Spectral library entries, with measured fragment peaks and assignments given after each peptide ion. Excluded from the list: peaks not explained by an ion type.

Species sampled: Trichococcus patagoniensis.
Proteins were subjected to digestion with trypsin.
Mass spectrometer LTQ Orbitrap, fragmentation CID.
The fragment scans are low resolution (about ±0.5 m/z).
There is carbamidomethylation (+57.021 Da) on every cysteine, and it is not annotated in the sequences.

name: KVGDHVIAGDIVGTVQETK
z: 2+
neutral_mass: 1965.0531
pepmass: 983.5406
masses: [400.10, 505.21, 537.18, 604.29, 636.22, 731.22, 749.23, 750.32, 762.26, 763.25, 784.04, 820.19, 859.88, 861.35, 869.96, 877.55, 910.43, 919.57, 992.22, 1105.40, 1106.49, 1146.58, 1147.50, 1204.47, 1205.47, 1217.41, 1218.48, 1330.39, 1331.38, 1362.65, 1429.36, 1430.49, 1443.55, 1461.64, 1462.65, 1566.62, 1567.66, 1589.62, 1590.62, 1718.79, 1719.65]
heights: [14.9, 13.1, 11.0, 10.6, 32.4, 18.0, 61.3, 13.0, 55.9, 9.3, 10.4, 40.8, 52.3, 30.2, 30.8, 9.3, 44.5, 66.1, 36.0, 23.1, 16.0, 39.8, 19.1, 64.0, 18.8, 87.5, 31.1, 100.0, 36.0, 17.3, 46.5, 24.0, 14.0, 35.2, 27.7, 91.0, 60.2, 11.6, 12.9, 18.5, 17.6]
assignment: ["b4+", "y4+", "b5+", "y5+", "b6+", "b7-H2O+", "b7+", "b7+ 13C", "y7+", "y7+ 13C", "y15++", "b8+", "b17++", "y8+", "y17++", "b9+", "b18++ or y18-H2O++", "y18++", "b10+", "b11+", "b11+ 13C", "y11+", "y11+ 13C", "b12+", "b12+ 13C", "y12+", "y12+ 13C", "y13+", "y13+ 13C", "b14+", "y14+", "y14+ 13C", "b15-H2O+", "b15+", "b15+ 13C", "y15+", "y15+ 13C", "b16+", "b16+ 13C", "b17+", "b17+ 13C"]
Estimated confidence: 0.99